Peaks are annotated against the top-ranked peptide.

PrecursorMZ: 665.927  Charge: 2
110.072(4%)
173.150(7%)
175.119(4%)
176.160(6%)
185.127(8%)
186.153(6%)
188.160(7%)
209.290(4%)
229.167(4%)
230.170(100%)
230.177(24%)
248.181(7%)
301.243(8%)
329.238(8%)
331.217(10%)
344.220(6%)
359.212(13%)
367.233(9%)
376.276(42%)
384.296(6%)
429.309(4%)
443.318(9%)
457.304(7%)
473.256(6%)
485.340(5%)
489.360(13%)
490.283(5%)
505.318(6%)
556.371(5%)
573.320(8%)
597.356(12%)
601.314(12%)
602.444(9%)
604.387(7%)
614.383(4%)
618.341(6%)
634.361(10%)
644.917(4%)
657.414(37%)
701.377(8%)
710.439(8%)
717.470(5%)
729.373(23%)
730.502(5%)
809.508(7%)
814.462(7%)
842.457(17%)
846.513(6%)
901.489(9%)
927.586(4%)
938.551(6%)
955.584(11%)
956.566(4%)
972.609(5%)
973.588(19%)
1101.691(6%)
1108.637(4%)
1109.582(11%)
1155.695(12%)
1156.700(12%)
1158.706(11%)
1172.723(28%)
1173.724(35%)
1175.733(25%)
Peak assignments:
m/z 230.170: whole tag
m/z 301.243: a1
m/z 329.238: b1
m/z 376.276: y1
m/z 485.340: b2
m/z 505.318: y2
m/z 597.356: b3-NH3
m/z 604.387: y3
m/z 614.383: b3
m/z 657.414: precursor-NH3++
m/z 710.439: b4-NH3
m/z 717.470: y4
m/z 809.508: b5-NH3
m/z 846.513: y5
m/z 927.586: a6
m/z 938.551: b6-NH3
m/z 955.584: b6
Shortlist: {"(tmt)-VREIVEK(tmt)": 0.95}
Chemical formula: C54[13C]8H109N13[15N]2O16
Calculated mass: 1329.8386 Da
Explained intensity: 37%
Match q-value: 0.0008
Stretches of unproven order: none

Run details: Derived from Homo sapiens. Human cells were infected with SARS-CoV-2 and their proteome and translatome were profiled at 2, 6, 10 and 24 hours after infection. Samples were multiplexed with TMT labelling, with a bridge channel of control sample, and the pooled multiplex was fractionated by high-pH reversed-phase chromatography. Sample details: run type: fraction series; material: cells; fraction: 4. enzyme=trypsin. The spectra come from Q Exactive HF, and fragmentation was by HCD.